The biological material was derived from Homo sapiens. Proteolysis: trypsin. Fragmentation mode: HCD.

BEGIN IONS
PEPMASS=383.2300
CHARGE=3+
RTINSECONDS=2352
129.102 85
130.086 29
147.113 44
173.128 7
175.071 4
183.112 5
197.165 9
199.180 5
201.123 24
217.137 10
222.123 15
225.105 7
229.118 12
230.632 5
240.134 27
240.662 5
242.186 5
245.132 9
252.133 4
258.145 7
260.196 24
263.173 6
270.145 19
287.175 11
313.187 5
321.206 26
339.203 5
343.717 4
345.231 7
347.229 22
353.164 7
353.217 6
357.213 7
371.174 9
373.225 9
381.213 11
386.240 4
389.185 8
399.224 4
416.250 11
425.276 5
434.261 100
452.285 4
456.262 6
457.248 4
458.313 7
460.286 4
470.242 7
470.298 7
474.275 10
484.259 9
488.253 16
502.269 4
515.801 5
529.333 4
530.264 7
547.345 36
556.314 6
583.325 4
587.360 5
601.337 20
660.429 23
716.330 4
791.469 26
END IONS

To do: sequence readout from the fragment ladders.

The precursor's neutral mass is 1146.668 Da, given m/z 383.2300 and charge 3+.

Reading the y ions from the C-terminus, with water plus a proton (19.018) as the start:
y1 147.113: +128.095 = K
y2 260.196: +113.083 = L/I
y3 347.229: +87.033 = S
y4 434.261: +87.032 = S
y5 547.345: +113.084 = L/I
y6 660.429: +113.084 = L/I
y7 791.469: +131.040 = M
The last y ion falls 356.21 short of MH+, which corresponds to an open gap

b ions, from the N-terminus, starting at a proton (1.007):
b2 229.118: +228.111 = a gap, perhaps D + L/I, or E + V, or M + P
b3 357.213: +128.095 = K
b4 488.253: +131.040 = M
b5 601.337: +113.084 = L/I

These steps get as far as [228.111 Da]KMLLSSLK, leaving the gaps open. L is written for L/I.

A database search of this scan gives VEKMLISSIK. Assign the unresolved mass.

The gap of 228.111 is VE, calculated 228.111.
Peptide mass: 1146.668 Da (calculated).

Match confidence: 99%
Ions assigned: 129.102 is y1-H2O, 130.086 is y1-NH3, 147.113 is y1, 175.071 is internal-SS, 201.123 is a2, 217.137 is internal-ML-CO, 229.118 is b2, 240.134 is internal-EK-H2O, 242.186 is y2-H2O, 245.132 is internal-ML, 258.145 is internal-EK, 260.196 is y2, 339.203 is b3-H2O, 347.229 is y3, 357.213 is b3, 371.174 is internal-EKM-H2O, 373.225 is internal-KML, 389.185 is internal-EKM, 416.250 is y4-H2O, 434.261 is y4, 460.286 is y8(2+), 470.242 is b4-H2O, 488.253 is b4, 502.269 is internal-EKML, 515.801 is y9-H2O(2+), 529.333 is y5-H2O, 547.345 is y5, 583.325 is b5-H2O, 601.337 is b5, 660.429 is y6, 791.469 is y7